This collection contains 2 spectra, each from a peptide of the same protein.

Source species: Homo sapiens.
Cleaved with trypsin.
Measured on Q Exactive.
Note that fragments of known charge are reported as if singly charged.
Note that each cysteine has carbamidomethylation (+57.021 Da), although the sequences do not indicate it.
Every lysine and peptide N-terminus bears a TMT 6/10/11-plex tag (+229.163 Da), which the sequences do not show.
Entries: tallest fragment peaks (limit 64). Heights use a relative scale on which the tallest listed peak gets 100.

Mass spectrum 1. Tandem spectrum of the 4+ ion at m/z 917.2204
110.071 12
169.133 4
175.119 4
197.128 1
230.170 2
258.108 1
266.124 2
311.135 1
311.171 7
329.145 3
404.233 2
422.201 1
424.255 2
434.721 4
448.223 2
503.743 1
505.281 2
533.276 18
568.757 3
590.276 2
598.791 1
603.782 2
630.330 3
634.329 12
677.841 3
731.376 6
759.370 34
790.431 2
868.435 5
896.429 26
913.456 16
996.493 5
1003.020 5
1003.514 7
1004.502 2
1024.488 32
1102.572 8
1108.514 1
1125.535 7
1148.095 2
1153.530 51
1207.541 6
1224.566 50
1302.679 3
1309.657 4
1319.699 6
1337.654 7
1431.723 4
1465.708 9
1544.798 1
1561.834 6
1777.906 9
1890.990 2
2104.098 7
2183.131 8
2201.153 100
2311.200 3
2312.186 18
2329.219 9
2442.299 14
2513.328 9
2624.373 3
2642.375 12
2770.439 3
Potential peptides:
1) SSEPEHQEALQPVNLSELESIVTERPQFSR (prob. 0.99)
What each peak is: 175.12 -> y1 +R | 634.33 -> y5 | 790.43 -> y6 +R | 1319.70 -> y11 | 1561.83 -> y13 +LE | 1777.91 -> y15 +SE | 1890.99 -> y16 +L | 1003.02 -> y17²⁺ +N | 2104.10 -> y18 +V | 2201.15 -> y19 +P | 2329.22 -> y20 +Q | 2442.30 -> y21 +L | 2513.33 -> y22 +A | 2642.38 -> y23 +E | 2770.44 -> y24 +Q | 404.23 -> b2 +SS | 533.28 -> b3 +E | 630.33 -> b4 +P | 759.37 -> b5 +E | 896.43 -> b6 +H | 1024.49 -> b7 +Q | 1153.53 -> b8 +E | 1224.57 -> b9 +A | 1337.65 -> b10 +L | 1465.71 -> b11 +Q | 1102.57 -> y9-NH3 | 1302.68 -> y11-NH3 | 1431.72 -> y12-NH3 | 1544.80 -> y13-NH3 | 2183.13 -> y19-H2O | 2311.20 -> y20-H2O | 2312.19 -> y20-NH3 | 2624.37 -> y23-H2O | 503.74 -> b7-H2O²⁺ | 568.76 -> b8-NH3²⁺ | 1207.54 -> b9-NH3 | 603.78 -> b9-H2O²⁺ | 505.28 -> a3 | 731.38 -> a5 | 868.44 -> a6 | 996.49 -> a7 | 1125.54 -> a8 | 1309.66 -> a10 | 169.13 -> internal PV-CO | 197.13 -> internal PV | 258.11 -> internal QE | 266.12 -> internal HQ | 311.14 -> internal QEA-H2O | 311.17 -> internal PVN | 329.15 -> internal QEA | 424.26 -> internal PVNL | 110.07 -> imm H | 230.17 -> whole tag | 1003.51 -> y17²⁺ isotope

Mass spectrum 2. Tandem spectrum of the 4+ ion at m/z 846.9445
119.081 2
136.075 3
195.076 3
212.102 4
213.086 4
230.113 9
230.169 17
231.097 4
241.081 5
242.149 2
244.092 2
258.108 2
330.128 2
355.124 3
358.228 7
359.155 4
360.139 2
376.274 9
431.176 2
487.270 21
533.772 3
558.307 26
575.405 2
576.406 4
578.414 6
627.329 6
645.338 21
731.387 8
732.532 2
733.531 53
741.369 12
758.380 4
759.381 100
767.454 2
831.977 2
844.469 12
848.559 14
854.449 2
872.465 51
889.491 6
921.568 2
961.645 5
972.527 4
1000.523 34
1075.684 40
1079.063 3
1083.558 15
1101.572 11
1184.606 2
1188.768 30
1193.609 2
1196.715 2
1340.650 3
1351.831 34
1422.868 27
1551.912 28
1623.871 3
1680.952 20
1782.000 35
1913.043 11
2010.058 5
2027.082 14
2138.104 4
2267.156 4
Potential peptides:
1) QEASNLQTQENMTEEAYINLDKK (prob. 0.99)
What each peak is: 376.27 -> y1 +K | 733.53 -> y2 +K | 848.56 -> y3 +D | 961.65 -> y4 +L | 1075.68 -> y5 +N | 1188.77 -> y6 +I | 1351.83 -> y7 +Y | 1422.87 -> y8 +A | 1551.91 -> y9 +E | 1680.95 -> y10 +E | 1782.00 -> y11 +T | 1913.04 -> y12 +M | 2027.08 -> y13 +N | 358.23 -> b1 +Q | 487.27 -> b2 +E | 558.31 -> b3 +A | 645.34 -> b4 +S | 759.38 -> b5 +N | 872.47 -> b6 +L | 1000.52 -> b7 +Q | 1101.57 -> b8 +T | 767.45 -> y9-H2O²⁺ | 831.98 -> y10-H2O²⁺ | 2010.06 -> y13-NH3 | 2138.10 -> y14-H2O | 2267.16 -> y15-NH3 | 1184.61 -> y16-NH3²⁺ | 627.33 -> b4-H2O | 741.37 -> b5-H2O | 854.45 -> b6-H2O | 1083.56 -> b8-H2O | 1340.65 -> b10-H2O | 731.39 -> a5 | 844.47 -> a6 | 972.53 -> a7 | 212.10 -> internal QT-H2O | 213.09 -> internal TE-H2O | 230.11 -> internal QT | 231.10 -> internal TE | 242.15 -> internal LQ | 244.09 -> internal EN | 258.11 -> internal QE | 330.13 -> internal EEA | 359.16 -> internal TQE | 360.14 -> internal TEE | 431.18 -> internal TEEA | 136.08 -> imm Y | 230.17 -> whole tag

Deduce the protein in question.
Nesprin-2 (SYNE2, Q8WXH0).